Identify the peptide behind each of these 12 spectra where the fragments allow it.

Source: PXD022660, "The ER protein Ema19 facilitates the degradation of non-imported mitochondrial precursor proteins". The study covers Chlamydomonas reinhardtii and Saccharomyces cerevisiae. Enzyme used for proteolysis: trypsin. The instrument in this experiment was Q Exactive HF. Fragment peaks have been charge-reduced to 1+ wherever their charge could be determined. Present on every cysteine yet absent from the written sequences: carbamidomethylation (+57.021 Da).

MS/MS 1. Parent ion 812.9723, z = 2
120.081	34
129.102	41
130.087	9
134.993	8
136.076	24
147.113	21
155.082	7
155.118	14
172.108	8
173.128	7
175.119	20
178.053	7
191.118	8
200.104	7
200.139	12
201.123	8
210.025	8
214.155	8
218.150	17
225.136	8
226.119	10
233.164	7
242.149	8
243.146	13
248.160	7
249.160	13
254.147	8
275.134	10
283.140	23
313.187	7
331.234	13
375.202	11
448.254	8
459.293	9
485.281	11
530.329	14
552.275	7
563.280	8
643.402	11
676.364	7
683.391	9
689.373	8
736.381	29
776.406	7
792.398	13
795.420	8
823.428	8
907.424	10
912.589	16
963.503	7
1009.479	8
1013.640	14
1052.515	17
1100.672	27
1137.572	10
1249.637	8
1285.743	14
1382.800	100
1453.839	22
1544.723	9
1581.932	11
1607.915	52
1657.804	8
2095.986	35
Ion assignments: y1 +K 147.113 | y2 +A 218.150 | y3 +L 331.234 | y4 +Q 459.293 | y5 +A 530.329 | y9 912.589 | y10 +T 1013.640 | y11 +S 1100.672 | y13 +GQ 1285.743 | y14 +P 1382.800 | y15 +A 1453.839 | b1 +(carb)-K 172.108 | b2 +A 243.146 | y1-H2O 129.102 | y1-NH3 130.087 | y2-H2O 200.139 | y2-NH3 201.123 | y14-NH3++ 683.391 | b2-H2O 225.136 | b2-NH3 226.119 | int(PGQ) 283.140 | int(LAQ) 313.187
Interpretation: (carb)-KAPGQSTVGLLAQLAK
Posterior probability: 90%
Modified residues: carbamylation on the N-terminus
Molecular formula: C71H125N21O22
Cleavages seen: 11 of 15
Protein: Mitochondrial phosphate carrier protein (MIR1, P23641)

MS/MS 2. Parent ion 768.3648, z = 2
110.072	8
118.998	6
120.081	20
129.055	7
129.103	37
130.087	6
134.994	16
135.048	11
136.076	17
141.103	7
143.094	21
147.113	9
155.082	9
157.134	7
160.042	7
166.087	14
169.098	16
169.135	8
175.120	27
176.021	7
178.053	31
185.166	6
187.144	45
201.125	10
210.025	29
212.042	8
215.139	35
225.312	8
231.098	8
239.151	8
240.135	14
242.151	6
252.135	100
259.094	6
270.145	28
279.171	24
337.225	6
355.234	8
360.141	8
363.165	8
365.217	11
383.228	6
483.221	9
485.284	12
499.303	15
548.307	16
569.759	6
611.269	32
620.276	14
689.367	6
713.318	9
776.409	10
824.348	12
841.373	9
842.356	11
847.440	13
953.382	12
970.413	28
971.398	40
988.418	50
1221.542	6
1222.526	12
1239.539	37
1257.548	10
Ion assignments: y1 +F 166.087 | y2 +I 279.171 | y5 +PAT 548.307 | b8 988.418 | b11 +PAT 1257.548 | b2-H2O 239.151 | b2-NH3 240.135 | b4-NH3 483.221 | b5-H2O 611.269 | b6-NH3 713.318 | b7-H2O 841.373 | b7-NH3 842.356 | b8-H2O 970.413 | b8-NH3 971.398 | b10-H2O++ 569.759 | b11-H2O 1239.539 | b11-H2O++ 620.276 | int(PAT-H2O) 252.135 | int(PAT) 270.145 | int(EET) 360.141 | int(PATI) 383.228 | immonium F 120.081
Interpretation: QKNEETEEPATIF
Posterior probability: 85%
Modified residues: none
Molecular formula: C66H102N16O26
Cleavages seen: 3 of 12
Protein: Nuclear localization sequence-binding protein (NSR1, P27476)

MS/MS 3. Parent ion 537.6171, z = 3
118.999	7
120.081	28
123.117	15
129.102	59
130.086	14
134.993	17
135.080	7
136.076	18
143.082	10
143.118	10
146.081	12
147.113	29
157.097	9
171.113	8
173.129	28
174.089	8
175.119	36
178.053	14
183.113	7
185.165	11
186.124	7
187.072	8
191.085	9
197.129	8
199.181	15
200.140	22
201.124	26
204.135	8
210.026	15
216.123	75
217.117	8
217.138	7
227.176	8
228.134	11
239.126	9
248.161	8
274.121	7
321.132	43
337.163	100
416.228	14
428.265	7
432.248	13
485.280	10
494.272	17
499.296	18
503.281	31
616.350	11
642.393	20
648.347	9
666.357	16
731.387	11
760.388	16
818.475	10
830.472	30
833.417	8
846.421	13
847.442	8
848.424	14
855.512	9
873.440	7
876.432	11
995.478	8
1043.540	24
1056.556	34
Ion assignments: y1 +K 147.113 | y4 +GVE 432.248 | y5 +A 503.281 | y7 +DL 731.387 | y8 +D 846.421 | b2 +GV 157.097 | b5 +SHL 494.272 | b7 +TA 666.357 | b10 +VDD 995.478 | y1-NH3 130.086 | b7-H2O 648.347 | a2 129.102 | int(AGV) 228.134
Interpretation: GVSHLTAVDDLAGVEK
Posterior probability: 99%
Modified residues: none
Molecular formula: C69H115N19O25
Cleavages seen: 9 of 15
Protein: Acetyl-CoA carboxylase (ACC1, Q00955)

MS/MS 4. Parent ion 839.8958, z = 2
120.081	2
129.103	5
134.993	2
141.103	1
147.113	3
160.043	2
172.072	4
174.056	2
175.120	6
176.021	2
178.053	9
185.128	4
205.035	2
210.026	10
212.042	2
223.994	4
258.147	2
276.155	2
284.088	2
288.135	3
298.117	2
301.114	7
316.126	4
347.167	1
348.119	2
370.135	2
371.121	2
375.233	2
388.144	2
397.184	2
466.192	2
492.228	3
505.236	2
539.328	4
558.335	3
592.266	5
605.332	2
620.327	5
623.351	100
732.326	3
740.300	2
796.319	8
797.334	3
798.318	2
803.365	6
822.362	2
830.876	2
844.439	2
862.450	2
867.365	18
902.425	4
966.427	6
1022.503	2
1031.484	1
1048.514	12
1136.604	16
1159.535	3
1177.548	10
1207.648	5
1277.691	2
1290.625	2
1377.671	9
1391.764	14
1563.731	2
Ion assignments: y1 +K 147.113 | y2 +E 276.155 | y4 +SE 492.228 | y5 +K 620.327 | y7 +EI 862.450 | y9 +GE 1048.514 | y10 +E 1177.548 | y11 +L 1290.625 | y12 +S 1377.671 | y14 +GE 1563.731 | b2 +NG 172.072 | b3 +E 301.114 | b4 +S 388.144 | y1-H2O 129.103 | y2-H2O 258.147 | y7-H2O 844.439 | y9-NH3 1031.484 | y10-H2O 1159.535 | b3-NH3 284.088 | b4-H2O 370.135 | b4-NH3 371.121 | b8-H2O 798.318 | parent-NH3++ 830.876
Interpretation: NGESLEGEEIKSEEK via the M+1 peak
Posterior probability: 99%
Modified residues: none
Molecular formula: C68H112N18O31
Cleavages seen: 11 of 14
Protein: 26S proteasome regulatory subunit RPN1 (RPN1, P38764)

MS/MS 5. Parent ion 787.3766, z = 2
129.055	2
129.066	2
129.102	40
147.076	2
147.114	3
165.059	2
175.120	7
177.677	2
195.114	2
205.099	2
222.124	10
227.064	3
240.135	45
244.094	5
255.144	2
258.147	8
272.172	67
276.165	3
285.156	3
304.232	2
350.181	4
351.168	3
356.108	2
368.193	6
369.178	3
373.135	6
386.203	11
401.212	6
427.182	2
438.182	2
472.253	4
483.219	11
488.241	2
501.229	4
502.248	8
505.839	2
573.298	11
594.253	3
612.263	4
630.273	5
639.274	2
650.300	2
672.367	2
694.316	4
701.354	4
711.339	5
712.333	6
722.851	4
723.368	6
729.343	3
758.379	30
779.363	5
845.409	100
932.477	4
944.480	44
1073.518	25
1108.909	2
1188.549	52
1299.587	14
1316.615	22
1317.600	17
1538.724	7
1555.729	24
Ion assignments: y1 +R 175.120 | y2 +P 272.172 | y3 +E 401.212 | y4 +A 472.253 | y5 +T 573.298 | y6 +Q 701.354 | y7 +G 758.379 | y8 +S 845.409 | y9 +V 944.480 | y10 +E 1073.518 | y11 +D 1188.549 | y12 +Q 1316.615 | y13++ +K 722.851 | b2 +EK 258.147 | b3 +Q 386.203 | b4 +D 501.229 | b5 +E 630.273 | b6 +V 729.343 | y2-NH3 255.144 | y12-NH3 1299.587 | y12-NH3++ 650.300 | b2-H2O 240.135 | b3-H2O 368.193 | b3-NH3 369.178 | b4-H2O 483.219 | b5-H2O 612.263 | b6-H2O 711.339 | int(QD) 244.094 | int(QDE) 373.135
Interpretation: EKQDEVSGQTAEPR
Posterior probability: 99%
Modified residues: none
Molecular formula: C63H104N20O27
Cleavages seen: 13 of 13
Protein: Valine/tyrosine/tryptophan amino-acid permease 1 (TAT1, P38085)

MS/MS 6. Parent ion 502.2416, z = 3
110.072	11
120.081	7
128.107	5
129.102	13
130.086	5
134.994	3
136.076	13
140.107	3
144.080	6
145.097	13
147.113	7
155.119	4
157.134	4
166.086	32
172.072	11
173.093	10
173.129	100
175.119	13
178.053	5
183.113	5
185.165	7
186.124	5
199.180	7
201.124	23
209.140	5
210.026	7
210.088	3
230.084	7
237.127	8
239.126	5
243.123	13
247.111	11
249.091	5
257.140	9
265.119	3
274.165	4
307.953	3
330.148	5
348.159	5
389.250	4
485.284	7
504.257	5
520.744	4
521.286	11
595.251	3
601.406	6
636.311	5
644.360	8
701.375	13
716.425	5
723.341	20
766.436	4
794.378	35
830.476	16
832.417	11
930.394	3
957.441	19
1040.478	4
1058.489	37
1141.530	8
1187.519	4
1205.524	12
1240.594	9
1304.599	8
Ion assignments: y1 +K 147.113 | y3 +W(diox)R 521.286 | y4 +D 636.311 | y5 +S 723.341 | y6 +A 794.378 | y7 +Y 957.441 | y8 +T 1058.489 | y9 +M(ox) 1205.524 | y10 +V 1304.599 | b2 +SI 201.124 | y1-H2O 129.102 | y1-NH3 130.086 | y3-NH3 504.257 | y8-H2O 1040.478 | y8-H2O++ 520.744 | y9-CH4SO 1141.530 | y9-H2O 1187.519 | y10-CH4SO 1240.594 | b2-H2O 183.113 | a2 173.129 | int(VM(ox)) 247.111 | int(M(ox)T) 249.091 | int(TY) 265.119 | int(VM(ox)T-H2O) 330.148 | int(VM(ox)T) 348.159 | immonium Y 136.076
Interpretation: SIVM(ox)TYASDW(diox)RK
Posterior probability: 90%
Modified residues: oxidation on M4 and dioxidation on W10
Molecular formula: C65H101N17O22S
Cleavages seen: 9 of 11
Protein: Isoleucine--tRNA ligase, cytoplasmic (ILS1, P09436)

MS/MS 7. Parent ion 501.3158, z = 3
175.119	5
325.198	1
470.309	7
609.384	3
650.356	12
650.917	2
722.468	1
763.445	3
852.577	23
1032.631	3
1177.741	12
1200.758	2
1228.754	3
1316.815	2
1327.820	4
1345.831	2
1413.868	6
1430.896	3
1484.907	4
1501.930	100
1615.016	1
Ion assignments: y1 +R 175.119 | y4 +PVV 470.309 | y7 +LLR 852.577 | y10 +PLD 1177.741 | y12 +PR 1430.896 | b3 +APR 325.198 | b6 +PLD 650.356 | b7 +L 763.445 | b9 +LR 1032.631 | b11 +PV 1228.754 | b12 +V 1327.820 | y5-NH3 609.384 | y6-NH3 722.468 | y11-NH3 1316.815 | y12-NH3 1413.868 | a11 1200.758 | parent 1501.930
Interpretation: APRPLDLLRPVVR
Posterior probability: 99%
Modified residues: none
Molecular formula: C68H120N22O16
Cleavages seen: 7 of 12

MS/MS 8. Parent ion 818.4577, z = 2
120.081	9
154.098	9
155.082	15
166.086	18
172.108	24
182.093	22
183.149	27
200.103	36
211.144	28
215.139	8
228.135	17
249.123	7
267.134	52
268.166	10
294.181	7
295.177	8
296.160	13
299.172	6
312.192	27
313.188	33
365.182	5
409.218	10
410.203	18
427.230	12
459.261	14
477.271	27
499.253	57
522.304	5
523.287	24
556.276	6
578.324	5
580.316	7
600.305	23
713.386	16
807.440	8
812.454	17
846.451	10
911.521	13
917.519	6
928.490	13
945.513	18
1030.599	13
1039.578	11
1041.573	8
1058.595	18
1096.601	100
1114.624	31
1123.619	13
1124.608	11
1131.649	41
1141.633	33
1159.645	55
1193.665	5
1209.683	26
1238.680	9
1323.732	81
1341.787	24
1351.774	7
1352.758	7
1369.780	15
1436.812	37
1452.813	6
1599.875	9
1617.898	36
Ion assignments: y1 +F 166.086 | y12 1323.732 | y13 +L 1436.812 | b2 +QA 200.103 | b3 +L 313.188 | b13 1341.787 | b2-H2O 182.093 | b3-H2O 295.177 | b3-NH3 296.160 | b14-H2O 1452.813 | a2 172.108 | immonium F 120.081
Interpretation: QALILKQFGIAASEF
Posterior probability: 30%

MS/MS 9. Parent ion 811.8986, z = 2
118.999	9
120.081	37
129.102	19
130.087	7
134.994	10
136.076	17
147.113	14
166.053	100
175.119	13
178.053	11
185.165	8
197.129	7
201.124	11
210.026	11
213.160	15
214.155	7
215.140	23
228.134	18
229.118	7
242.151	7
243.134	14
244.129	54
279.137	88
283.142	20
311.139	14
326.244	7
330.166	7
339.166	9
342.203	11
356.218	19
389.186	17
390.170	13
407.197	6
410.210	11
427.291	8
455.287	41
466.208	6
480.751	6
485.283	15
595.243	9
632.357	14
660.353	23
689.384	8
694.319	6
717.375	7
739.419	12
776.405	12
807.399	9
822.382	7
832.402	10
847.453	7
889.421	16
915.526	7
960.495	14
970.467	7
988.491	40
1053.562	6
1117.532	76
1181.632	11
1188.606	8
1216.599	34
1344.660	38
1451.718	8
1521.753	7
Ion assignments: y1 +M(ox) 166.053 | y2 +L 279.137 | y3 +Q 407.197 | b2 +FY 311.139 | b3 +V 410.210 | b5 +LH 660.353 | b6 +G 717.375 | b7 +D 832.402 | b8 +G 889.421 | b9 +V 988.491 | b10 +E 1117.532 | b11 +V 1216.599 | b12 +Q 1344.660 | y2-CH4SO 215.140 | y3-H2O 389.186 | y3-NH3 390.170 | a2 283.142 | a5 632.357 | a9 960.495 | a11 1188.606 | int(VL-CO) 185.165 | int(VE-CO) 201.124 | int(VL) 213.160 | int(QL-CO) 214.155 | int(VQ) 228.134 | int(VE) 229.118 | int(QL) 242.151 | immonium F 120.081 | immonium Y 136.076
Interpretation: FYVLHGDGVEVQLM(ox)
Posterior probability: 99%
Modified residues: oxidation on M14
Molecular formula: C74H111N17O22S
Cleavages seen: 11 of 13
Protein: Lysine--tRNA ligase, cytoplasmic (KRS1, P15180)

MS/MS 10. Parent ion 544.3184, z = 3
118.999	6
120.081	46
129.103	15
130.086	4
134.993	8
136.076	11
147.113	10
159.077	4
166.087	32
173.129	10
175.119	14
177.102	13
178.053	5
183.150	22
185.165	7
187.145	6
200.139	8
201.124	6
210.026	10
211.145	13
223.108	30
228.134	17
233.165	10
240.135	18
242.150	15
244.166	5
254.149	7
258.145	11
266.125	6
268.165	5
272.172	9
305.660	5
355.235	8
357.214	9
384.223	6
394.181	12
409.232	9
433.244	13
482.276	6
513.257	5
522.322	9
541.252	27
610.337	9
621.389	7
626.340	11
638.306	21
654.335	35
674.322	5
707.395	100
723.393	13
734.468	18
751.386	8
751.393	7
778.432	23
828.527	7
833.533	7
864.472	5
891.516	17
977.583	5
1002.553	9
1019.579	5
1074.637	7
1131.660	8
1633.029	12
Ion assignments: y1 +R 175.119 | y6 610.337 | y7 +P 707.395 | y8 +A 778.432 | y9 +L 891.516 | y10 +Q 1019.579 | b2 +AS 159.077 | y10-NH3 1002.553 | b3-H2O 254.149 | b12-H2O 1131.660 | a3 244.166 | int(GAH) 266.125 | int(LLQ) 355.235
Interpretation: ASLNLLQLAPGAHLGR
Posterior probability: 99%
Modified residues: none
Molecular formula: C72H123N23O20
Cleavages seen: 7 of 15

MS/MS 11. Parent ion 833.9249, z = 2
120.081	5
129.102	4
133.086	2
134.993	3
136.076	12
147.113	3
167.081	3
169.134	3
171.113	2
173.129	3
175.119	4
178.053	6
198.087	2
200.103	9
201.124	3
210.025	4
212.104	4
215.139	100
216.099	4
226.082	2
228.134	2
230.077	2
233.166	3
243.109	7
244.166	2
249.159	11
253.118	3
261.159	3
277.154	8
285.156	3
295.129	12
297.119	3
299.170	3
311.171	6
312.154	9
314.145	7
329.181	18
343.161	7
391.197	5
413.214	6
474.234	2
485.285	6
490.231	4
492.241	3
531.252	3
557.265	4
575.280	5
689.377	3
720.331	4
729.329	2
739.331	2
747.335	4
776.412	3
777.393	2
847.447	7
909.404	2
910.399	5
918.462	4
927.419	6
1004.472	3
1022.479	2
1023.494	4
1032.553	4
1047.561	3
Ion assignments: y2 +PV 215.139 | y3 +N 329.181 | b2 +YL 277.154 | b3 +N 391.197 | b4 +T 492.241 | b8 927.419 | y3-H2O 311.171 | y3-NH3 312.154 | b4-H2O 474.234 | b5-H2O 575.280 | b6-NH3 739.331 | b8-H2O 909.404 | b8-NH3 910.399 | a2 249.159 | int(GI) 171.113 | int(NT-H2O) 198.087 | int(AQ) 200.103 | int(NP) 212.104 | int(NT) 216.099 | int(LN) 228.134 | int(QN) 243.109 | int(NGI) 285.156 | int(VAQ) 299.170 | int(AQN) 314.145 | int(VAQN) 413.214 | immonium Y 136.076
Interpretation: YLNTTYNGIVAQNPV
Posterior probability: 90%
Modified residues: none
Molecular formula: C75H115N19O24
Cleavages seen: 6 of 14
Protein: Importin subunit beta-4 (KAP123, P40069)

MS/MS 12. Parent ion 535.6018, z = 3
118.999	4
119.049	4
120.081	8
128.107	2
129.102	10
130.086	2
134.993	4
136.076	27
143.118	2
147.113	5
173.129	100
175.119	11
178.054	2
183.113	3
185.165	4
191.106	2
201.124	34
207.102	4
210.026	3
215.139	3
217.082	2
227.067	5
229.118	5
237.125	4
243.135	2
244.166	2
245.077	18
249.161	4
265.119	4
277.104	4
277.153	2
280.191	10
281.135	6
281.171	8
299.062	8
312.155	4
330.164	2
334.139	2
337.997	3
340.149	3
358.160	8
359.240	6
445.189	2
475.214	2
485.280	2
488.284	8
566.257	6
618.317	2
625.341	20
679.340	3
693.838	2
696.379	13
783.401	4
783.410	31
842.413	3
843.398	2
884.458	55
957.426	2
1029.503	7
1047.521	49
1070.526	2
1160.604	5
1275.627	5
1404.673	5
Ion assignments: y1 +R 175.119 | y3 +AI 359.240 | y4 +E 488.284 | y5 +H 625.341 | y6 +A 696.379 | y7 +S 783.410 | y8 +T 884.458 | y9 +Y 1047.521 | y10 +I 1160.604 | y11 +D 1275.627 | y12 +E 1404.673 | b2 +SL 201.124 | b3 +E 330.164 | b4 +D 445.189 | y9-H2O 1029.503 | y12-H2O++ 693.838 | b2-H2O 183.113 | b3-H2O 312.155 | a2 173.129 | int(LE-CO) 215.139 | int(ED-CO) 217.082 | int(ED-H2O) 227.067 | int(DI) 229.118 | int(YT-CO) 237.125 | int(LE) 243.135 | int(ED) 245.077 | int(IY-CO) 249.161 | int(YT) 265.119 | int(IY) 277.153 | int(LED-H2O) 340.149 | int(LED) 358.160 | immonium Y 136.076
Interpretation: SLEDIYTSAHEAIR
Posterior probability: 99%
Modified residues: none
Molecular formula: C69H109N19O25
Cleavages seen: 11 of 13
Protein: Large ribosomal subunit protein uL18 (RPL5, P26321)